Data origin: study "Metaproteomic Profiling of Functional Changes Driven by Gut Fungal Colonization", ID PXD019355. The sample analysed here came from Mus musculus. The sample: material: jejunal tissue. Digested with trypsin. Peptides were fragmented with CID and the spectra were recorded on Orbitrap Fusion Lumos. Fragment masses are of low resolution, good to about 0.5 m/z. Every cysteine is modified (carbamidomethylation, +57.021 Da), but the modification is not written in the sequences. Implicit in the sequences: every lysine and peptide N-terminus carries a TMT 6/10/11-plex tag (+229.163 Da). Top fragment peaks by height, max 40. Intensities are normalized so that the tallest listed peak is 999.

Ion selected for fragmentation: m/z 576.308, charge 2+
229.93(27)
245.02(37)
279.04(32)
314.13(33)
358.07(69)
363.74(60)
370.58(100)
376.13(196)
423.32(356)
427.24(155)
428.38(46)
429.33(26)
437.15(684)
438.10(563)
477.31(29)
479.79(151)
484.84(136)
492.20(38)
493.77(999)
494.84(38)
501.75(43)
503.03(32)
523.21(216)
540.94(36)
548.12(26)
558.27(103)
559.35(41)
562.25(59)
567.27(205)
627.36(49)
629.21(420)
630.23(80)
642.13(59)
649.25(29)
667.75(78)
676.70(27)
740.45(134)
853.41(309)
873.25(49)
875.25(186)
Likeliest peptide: FDHPFLF - 90%
Elemental formula: C56[13C]4H79N10[15N]O12
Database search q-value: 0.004
Neutral mass: 1150.601 Da
Order taken from the database: F1-D2, P4-F5
Fragment assignments:
m/z 279.04: y2
m/z 523.21: y4
m/z 492.20: b2
m/z 629.21: b3
m/z 873.25: b5
m/z 437.15: b5++
m/z 493.77: b6++
m/z 484.84: b6-H2O++
m/z 567.27: precursor-H2O++
m/z 630.23: b3 isotope